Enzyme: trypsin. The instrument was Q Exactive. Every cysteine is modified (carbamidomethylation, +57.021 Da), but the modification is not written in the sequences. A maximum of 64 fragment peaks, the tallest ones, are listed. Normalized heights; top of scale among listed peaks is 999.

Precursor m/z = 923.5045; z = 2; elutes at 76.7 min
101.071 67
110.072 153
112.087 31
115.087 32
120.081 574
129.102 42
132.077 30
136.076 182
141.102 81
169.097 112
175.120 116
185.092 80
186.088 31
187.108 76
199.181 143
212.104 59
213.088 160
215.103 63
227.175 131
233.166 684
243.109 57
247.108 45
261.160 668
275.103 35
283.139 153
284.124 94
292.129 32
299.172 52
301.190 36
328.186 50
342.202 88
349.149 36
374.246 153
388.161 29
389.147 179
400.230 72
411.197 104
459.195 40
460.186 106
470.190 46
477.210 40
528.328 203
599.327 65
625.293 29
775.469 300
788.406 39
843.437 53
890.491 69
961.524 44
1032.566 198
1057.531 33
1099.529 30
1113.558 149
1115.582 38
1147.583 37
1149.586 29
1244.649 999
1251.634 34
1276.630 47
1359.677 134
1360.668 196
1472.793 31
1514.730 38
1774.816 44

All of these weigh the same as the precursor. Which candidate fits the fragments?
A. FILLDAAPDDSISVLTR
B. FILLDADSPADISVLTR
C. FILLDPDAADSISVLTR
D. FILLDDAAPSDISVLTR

Best fit: C
b and y ions that find a matching peak: 7 for A, 6 for B, 10 for C and 7 for D.

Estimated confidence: very strong, 99%
Fragment matches: 112.087 R-NH3 immonium | 120.081 F immonium | 169.097 internal SV-H2O | 175.120 y1 | 185.092 internal DP-CO | 187.108 internal SV | 199.181 internal IL-CO | 213.088 internal DP | 227.175 internal IL | 233.166 a2 | 261.160 b2 | 284.124 internal PDA | 342.202 internal LLD | 374.246 b3 | 470.190 internal PDAAD | 775.469 y7 | 890.491 y8 | 961.524 y9 | 1032.566 y10 | 1147.583 y11 | 1244.649 y12 | 1359.677 y13
Further peaks fit a co-eluting peptide: QYNAIEATAPANQVDVLLFNDFHGNVAEDARPGK/4 at m/z 921.96, with 292.129 b2 | 301.190 y3 | 477.210 b4 | 528.328 y5 | 843.437 y8 | 1113.558 y11